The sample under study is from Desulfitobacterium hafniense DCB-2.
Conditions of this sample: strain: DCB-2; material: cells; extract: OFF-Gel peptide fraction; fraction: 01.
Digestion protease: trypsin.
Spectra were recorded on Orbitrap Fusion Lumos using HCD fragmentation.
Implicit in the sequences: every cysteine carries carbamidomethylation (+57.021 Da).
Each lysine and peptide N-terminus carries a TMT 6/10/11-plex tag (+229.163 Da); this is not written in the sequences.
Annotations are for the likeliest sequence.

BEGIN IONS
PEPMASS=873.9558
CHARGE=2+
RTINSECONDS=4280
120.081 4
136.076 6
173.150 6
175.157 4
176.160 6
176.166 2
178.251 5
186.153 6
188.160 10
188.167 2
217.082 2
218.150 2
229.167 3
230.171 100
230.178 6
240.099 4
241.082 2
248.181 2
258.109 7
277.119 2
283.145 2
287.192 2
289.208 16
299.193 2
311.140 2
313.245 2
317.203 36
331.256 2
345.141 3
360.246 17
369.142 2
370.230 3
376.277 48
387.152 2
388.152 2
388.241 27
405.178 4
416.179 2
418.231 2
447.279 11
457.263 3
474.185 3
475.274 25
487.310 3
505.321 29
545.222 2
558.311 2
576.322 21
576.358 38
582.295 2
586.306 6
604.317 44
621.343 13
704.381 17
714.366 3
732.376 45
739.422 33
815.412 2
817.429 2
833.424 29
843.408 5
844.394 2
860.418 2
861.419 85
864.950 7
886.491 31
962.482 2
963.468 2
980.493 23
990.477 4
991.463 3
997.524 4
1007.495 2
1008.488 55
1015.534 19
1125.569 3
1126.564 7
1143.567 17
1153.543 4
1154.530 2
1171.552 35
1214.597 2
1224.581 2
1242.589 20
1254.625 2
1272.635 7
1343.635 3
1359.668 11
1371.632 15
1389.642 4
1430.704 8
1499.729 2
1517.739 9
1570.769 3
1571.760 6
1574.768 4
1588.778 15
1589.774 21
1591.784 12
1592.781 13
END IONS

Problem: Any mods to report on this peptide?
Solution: No, there is none to report.

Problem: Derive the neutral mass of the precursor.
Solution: Result 1745.897 Da; calc: (m/z − 1.00728) × 2.

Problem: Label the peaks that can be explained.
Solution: 376.277 = y1 +K, 505.321 = y2 +E, 576.358 = y3 +A, 739.422 = y4 +Y, 886.491 = y5 +F, 1015.534 = y6 +E, 1272.635 = y8 +EQ, 1359.668 = y9 +S, 1430.704 = y10 +A, 317.203 = b1 +S, 388.241 = b2 +A, 475.274 = b3 +S, 604.317 = b4 +E, 732.376 = b5 +Q, 861.419 = b6 +E, 1008.488 = b7 +F, 1171.552 = b8 +Y, 1242.589 = b9 +A, 1371.632 = b10 +E, 487.310 = y2-H2O, 997.524 = y6-H2O, 1126.564 = y7-NH3, 1254.625 = y8-H2O, 370.230 = b2-H2O, 457.263 = b3-H2O, 586.306 = b4-H2O, 714.366 = b5-H2O, 843.408 = b6-H2O, 844.394 = b6-NH3, 990.477 = b7-H2O, 991.463 = b7-NH3, 1153.543 = b8-H2O, 1154.530 = b8-NH3, 1224.581 = b9-H2O, 289.208 = a1, 360.246 = a2, 447.279 = a3, 576.322 = a4, 704.381 = a5, 833.424 = a6, 980.493 = a7, 1214.597 = a9, 1343.635 = a10, 864.950 = prec-H2O^2, 217.082 = int SE, 240.099 = int EQ-H2O, 258.109 = int EQ, 277.119 = int EF, 283.145 = int FY-CO, 311.140 = int FY, 345.141 = int SEQ, 369.142 = int EQE-H2O, 387.152 = int EQE, 405.178 = int QEF, 416.179 = int ASEQ, 474.185 = int SEQE, 120.081 = immonium F, 136.076 = immonium Y, 230.171 = tag ion

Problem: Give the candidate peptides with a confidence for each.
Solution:
#1 SASEQEFYAEK: 99%

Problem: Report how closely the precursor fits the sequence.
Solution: The m/z should be 873.9512 in theory, so the error is +5.3 ppm.

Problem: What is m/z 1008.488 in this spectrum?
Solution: Peak m/z 1008.488 -> b7: the first 7 residues (SASEQEF), charge 1+.

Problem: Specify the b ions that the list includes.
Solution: b1, b2, b3, b4, b5, b6, b7, b8, b9 and b10.